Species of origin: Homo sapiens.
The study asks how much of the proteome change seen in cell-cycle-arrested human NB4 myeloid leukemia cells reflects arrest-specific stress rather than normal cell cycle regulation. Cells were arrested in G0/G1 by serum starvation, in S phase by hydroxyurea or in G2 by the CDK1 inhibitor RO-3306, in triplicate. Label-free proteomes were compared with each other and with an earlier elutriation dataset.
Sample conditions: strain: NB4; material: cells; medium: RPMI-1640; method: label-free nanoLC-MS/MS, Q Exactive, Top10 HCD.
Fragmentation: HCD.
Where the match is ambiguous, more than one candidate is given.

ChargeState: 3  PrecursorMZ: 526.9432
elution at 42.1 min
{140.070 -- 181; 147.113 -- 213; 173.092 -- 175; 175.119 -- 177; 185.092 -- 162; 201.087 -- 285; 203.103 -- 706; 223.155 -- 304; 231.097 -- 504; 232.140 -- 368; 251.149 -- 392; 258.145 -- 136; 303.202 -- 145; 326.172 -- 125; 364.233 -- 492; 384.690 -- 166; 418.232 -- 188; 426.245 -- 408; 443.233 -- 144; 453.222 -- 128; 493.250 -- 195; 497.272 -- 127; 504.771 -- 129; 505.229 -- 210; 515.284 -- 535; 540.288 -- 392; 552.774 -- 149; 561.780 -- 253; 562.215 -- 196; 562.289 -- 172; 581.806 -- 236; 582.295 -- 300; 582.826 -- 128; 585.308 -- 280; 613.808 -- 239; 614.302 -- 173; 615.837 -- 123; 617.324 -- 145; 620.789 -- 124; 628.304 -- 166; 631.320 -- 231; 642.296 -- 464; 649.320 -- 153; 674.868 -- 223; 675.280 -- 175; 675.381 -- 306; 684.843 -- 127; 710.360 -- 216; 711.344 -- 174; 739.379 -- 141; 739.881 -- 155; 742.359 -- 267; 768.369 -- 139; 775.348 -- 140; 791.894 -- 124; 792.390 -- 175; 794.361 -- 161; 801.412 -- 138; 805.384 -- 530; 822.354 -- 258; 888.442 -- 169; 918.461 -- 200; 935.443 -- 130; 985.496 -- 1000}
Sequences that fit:
#1 TEILHPSSQAPN[+0.9840]GVK	99%
Formula: C68H111N19O24 | Theoretical neutral mass: 1577.8049 Da | Bonds covered: 10 of 14 | Source protein: Ribosomal RNA processing protein 1 homolog A (RRP1, P56182) | Taxon: Homo sapiens | Order taken from the database: S8-A10, G13-V14
Explained peaks:
{140.070 -- 181 ?; 147.113 -- 213 y(1); 173.092 -- 175 ?; 175.119 -- 177 ?; 185.092 -- 162 ?; 201.087 -- 285 ?; 203.103 -- 706 a(2); 223.155 -- 304 ?; 231.097 -- 504 b(2); 232.140 -- 368 ?; 251.149 -- 392 ?; 258.145 -- 136 y(5)^2+; 303.202 -- 145 y(3); 326.172 -- 125 b(3)-H2O; 364.233 -- 492 int. ILH; 384.690 -- 166 ?; 418.232 -- 188 y(4); 426.245 -- 408 ?; 443.233 -- 144 ?; 453.222 -- 128 ?; 493.250 -- 195 y(10)^2+; 497.272 -- 127 ?; 504.771 -- 129 ?; 505.229 -- 210 ?; 515.284 -- 535 y(5); 540.288 -- 392 ?; 552.774 -- 149 y(11)-H2O^2+; 561.780 -- 253 y(11)^2+; 562.215 -- 196 ?; 562.289 -- 172 ?; 581.806 -- 236 ?; 582.295 -- 300 ?; 582.826 -- 128 ?; 585.308 -- 280 ?; 613.808 -- 239 ?; 614.302 -- 173 ?; 615.837 -- 123 ?; 617.324 -- 145 ?; 620.789 -- 124 ?; 628.304 -- 166 ?; 631.320 -- 231 ?; 642.296 -- 464 ?; 649.320 -- 153 ?; 674.868 -- 223 y(13)^2+; 675.280 -- 175 ?; 675.381 -- 306 ?; 684.843 -- 127 ?; 710.360 -- 216 ?; 711.344 -- 174 ?; 739.379 -- 141 y(14)^2+; 739.881 -- 155 y(14)^2+ isotope; 742.359 -- 267 ?; 768.369 -- 139 ?; 775.348 -- 140 ?; 791.894 -- 124 ?; 792.390 -- 175 ?; 794.361 -- 161 ?; 801.412 -- 138 y(8); 805.384 -- 530 ?; 822.354 -- 258 ?; 888.442 -- 169 y(9); 918.461 -- 200 ?; 935.443 -- 130 ?; 985.496 -- 1000 y(10)}